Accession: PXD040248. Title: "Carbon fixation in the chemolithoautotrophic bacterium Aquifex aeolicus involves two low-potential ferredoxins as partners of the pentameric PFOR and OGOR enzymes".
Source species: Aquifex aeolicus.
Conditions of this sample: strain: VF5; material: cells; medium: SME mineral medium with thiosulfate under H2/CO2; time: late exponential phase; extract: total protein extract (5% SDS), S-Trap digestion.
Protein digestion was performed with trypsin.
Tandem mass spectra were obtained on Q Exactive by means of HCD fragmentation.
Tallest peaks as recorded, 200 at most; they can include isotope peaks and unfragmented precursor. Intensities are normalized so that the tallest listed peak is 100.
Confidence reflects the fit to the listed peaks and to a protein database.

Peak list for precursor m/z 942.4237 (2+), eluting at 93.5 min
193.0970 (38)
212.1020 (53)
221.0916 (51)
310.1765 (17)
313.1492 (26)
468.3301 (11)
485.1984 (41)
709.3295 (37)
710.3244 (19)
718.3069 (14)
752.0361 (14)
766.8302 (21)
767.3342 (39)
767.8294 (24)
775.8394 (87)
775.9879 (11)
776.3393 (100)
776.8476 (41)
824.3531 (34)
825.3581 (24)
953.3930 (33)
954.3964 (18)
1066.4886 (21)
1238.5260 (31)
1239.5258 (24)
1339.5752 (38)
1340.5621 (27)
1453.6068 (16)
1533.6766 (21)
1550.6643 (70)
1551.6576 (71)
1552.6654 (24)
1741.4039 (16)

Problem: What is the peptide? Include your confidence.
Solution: GYIPNTGDIEDGNNNYK
Probability correct: 99%
Lower-ranked matches: none

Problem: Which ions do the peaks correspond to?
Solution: 310.1765 y2 | 709.3295 y6 | 824.3531 y7 | 953.3930 y8 | 1066.4886 y9 | 1238.5260 y11 | 1339.5752 y12 | 1453.6068 y13 | 1550.6643 y14 | 775.8394 y14^2 | 221.0916 b2 | 718.3069 y13-18^2 | 766.8302 y14-18^2 | 767.3342 y14-17^2 | 193.0970 a2 | 212.1020 internal-PN | 313.1492 internal-PNT | 485.1984 internal-PNTGD | 767.8294 y14-17^2+i | 776.3393 y14^2+i | 776.8476 y14^2+2i | 825.3581 y7+i | 954.3964 y8+i | 1239.5258 y11+i | 1551.6576 y14+i | 1552.6654 y14+2i

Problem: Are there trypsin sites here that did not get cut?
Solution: It has none.

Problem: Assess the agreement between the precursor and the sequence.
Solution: The error is -0.3 ppm relative to the theoretical m/z of 942.4239.